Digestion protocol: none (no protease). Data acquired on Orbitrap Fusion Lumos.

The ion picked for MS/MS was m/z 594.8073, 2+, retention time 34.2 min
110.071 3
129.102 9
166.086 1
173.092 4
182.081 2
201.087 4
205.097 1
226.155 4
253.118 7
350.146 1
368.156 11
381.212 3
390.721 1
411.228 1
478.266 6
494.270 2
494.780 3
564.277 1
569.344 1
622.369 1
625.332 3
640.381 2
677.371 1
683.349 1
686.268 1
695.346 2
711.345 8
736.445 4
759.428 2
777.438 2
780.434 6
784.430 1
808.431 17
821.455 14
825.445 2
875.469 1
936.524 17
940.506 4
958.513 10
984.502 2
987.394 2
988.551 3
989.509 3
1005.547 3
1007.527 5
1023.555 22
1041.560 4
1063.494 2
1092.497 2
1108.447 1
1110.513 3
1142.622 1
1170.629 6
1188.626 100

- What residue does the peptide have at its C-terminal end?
  Tyrosine, Y.

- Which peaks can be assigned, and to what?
  - 821.455: y(7)
- 368.156: b(3)
- 958.513: y(8)
- 711.345: b(6)
- 253.118: y(2)
- 478.266: y(4)
- 1007.527: b(9)
- 110.071: imm H
- 381.212: y(3)
- 989.509: b(9)-H2O
- 625.332: y(5)
- 640.381: int PVFPKA
- 182.081: y(1)
- 564.277: b(5)
- 350.146: b(3)-H2O
- 411.228: y(7)(2+)
- 683.349: a(6)
- 569.344: int PVFPK

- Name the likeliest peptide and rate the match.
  {"TEHPVFPKAY": 0.99}